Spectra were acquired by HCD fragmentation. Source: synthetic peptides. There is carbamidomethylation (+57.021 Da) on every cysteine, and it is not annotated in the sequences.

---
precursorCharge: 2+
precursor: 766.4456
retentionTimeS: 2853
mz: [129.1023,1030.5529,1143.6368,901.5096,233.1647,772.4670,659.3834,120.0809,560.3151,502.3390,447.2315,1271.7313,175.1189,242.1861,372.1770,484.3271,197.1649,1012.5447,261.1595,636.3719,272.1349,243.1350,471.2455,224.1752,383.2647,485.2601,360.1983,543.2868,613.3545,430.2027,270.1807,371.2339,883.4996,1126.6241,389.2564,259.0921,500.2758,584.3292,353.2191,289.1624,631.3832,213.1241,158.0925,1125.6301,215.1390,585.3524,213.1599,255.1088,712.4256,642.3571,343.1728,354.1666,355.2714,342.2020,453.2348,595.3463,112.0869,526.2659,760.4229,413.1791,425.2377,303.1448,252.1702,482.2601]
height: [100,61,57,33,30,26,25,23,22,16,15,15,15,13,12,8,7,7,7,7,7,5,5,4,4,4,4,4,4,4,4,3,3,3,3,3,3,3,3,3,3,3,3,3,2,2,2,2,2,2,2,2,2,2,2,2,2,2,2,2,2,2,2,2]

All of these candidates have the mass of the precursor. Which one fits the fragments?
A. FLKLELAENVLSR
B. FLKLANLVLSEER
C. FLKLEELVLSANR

C, sequence FLKLEELVLSANR.

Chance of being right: 99%
Fragment annotation: [(175.1189, "y1 +R"), (289.1624, "y2 +N"), (360.1983, "y3 +A"), (447.2315, "y4 +S"), (560.3151, "y5 +L"), (659.3834, "y6 +V"), (772.4670, "y7 +L"), (901.5096, "y8 +E"), (1030.5529, "y9 +E"), (1143.6368, "y10 +L"), (1271.7313, "y11 +K"), (636.3719, "y11++"), (261.1595, "b2 +FL"), (389.2564, "b3 +K"), (502.3390, "b4 +L"), (631.3832, "b5 +E"), (760.4229, "b6 +E"), (158.0925, "y1-NH3"), (272.1349, "y2-NH3"), (343.1728, "y3-NH3"), (430.2027, "y4-NH3"), (543.2868, "y5-NH3"), (642.3571, "y6-NH3"), (883.4996, "y8-H2O"), (1012.5447, "y9-H2O"), (1125.6301, "y10-H2O"), (484.3271, "b4-H2O"), (233.1647, "a2"), (213.1599, "internal-LV"), (215.1390, "internal-LE-CO"), (242.1861, "internal-LK"), (243.1350, "internal-LE"), (259.0921, "internal-EE"), (342.2020, "internal-ELV"), (354.1666, "internal-LEE-H2O"), (355.2714, "internal-LKL"), (372.1770, "internal-LEE"), (471.2455, "internal-EELV"), (485.2601, "internal-LEEL"), (112.0869, "imm(R-NH3)"), (120.0809, "imm(F)"), (1126.6241, "y10-H2O iso1")]